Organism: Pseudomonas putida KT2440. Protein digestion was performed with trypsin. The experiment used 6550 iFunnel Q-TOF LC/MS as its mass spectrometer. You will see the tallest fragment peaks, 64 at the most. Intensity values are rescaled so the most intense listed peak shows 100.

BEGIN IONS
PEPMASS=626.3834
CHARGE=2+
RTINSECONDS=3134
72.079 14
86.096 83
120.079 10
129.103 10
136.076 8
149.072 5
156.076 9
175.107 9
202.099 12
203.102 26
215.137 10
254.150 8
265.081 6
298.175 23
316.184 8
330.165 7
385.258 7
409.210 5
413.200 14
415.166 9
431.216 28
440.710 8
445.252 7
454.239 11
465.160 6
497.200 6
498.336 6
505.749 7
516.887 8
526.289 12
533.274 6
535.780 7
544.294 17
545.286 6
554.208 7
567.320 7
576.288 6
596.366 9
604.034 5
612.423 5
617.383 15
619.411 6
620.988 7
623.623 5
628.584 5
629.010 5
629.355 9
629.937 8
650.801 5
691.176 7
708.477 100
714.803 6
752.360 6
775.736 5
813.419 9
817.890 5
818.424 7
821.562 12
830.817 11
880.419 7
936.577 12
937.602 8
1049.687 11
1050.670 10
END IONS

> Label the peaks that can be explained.
385.258 y3 +PLR
498.336 y4 +L
708.477 y6 +PL
821.562 y7 +L
936.577 y8 +D
1049.687 y9 +L
203.102 b2 +TT
316.184 b3 +L
431.216 b4 +D
544.294 b5 +L
298.175 b3-H2O
413.200 b4-H2O
526.289 b5-H2O
175.107 a2
617.383 precursor-H2O++
215.137 TL internal
330.165 TLD internal
86.096 Imm-L/I

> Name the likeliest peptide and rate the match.
TTLDLPLLPLR
Confidence: 0.99

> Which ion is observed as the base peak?
Ion y6 is the peak at m/z 708.477: the last 6 residues (PLLPLR), charge 1+.